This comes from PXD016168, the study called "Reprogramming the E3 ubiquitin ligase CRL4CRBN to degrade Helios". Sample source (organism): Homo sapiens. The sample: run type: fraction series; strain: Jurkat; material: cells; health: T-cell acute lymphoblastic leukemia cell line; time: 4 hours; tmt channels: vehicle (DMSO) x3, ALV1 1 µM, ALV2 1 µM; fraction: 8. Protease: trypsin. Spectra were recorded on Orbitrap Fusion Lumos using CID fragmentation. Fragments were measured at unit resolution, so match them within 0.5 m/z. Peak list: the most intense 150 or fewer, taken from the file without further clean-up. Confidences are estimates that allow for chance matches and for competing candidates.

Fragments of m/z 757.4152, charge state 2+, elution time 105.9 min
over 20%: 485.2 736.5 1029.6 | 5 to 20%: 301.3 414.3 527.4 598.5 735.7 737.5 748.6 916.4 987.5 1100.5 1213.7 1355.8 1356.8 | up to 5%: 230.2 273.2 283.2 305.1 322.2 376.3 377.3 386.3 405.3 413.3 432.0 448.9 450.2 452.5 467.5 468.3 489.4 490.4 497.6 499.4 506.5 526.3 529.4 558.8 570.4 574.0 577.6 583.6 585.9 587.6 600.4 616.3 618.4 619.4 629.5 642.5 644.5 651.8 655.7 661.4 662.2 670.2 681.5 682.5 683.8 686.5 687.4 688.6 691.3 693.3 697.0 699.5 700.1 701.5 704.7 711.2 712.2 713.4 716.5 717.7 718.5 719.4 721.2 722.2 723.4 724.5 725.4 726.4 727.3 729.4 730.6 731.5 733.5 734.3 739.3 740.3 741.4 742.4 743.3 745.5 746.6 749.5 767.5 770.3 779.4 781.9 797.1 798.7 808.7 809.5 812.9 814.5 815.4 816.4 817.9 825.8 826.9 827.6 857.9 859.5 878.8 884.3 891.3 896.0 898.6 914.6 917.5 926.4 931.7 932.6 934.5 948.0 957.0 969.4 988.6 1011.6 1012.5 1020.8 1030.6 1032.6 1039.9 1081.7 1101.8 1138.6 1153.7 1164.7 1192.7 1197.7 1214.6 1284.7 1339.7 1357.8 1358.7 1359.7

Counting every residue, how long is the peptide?
Its length is 11 residues.

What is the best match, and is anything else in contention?
[TMT6plex]-ALLATQSDYFR
Chance of being right: 99%

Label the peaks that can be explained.
* 485.2 = y3 +YFR
* 687.4 = y5 +SD
* 916.4 = y7 +TQ
* 987.5 = y8 +A
* 1100.5 = y9 +L
* 1213.7 = y10 +L
* 301.3 = b1 +[TMT6plex]-A
* 414.3 = b2 +L
* 527.4 = b3 +L
* 598.5 = b4 +A
* 699.5 = b5 +T
* 827.6 = b6 +Q
* 914.6 = b7 +S
* 1029.6 = b8 +D
* 1192.7 = b9 +Y
* 1339.7 = b10 +F
* 748.6 = prec-H2O 2+
* 688.6 = y5 isotope
* 917.5 = y7 isotope
* 988.6 = y8 isotope
* 1030.6 = b8 isotope
* 1214.6 = y10 isotope

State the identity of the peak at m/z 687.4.
Peak m/z 687.4 -> y5: the last 5 residues (SDYFR), charge 1+.

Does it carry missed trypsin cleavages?
None present.

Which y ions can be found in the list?
y3, y5, y7, y8, y9 and y10.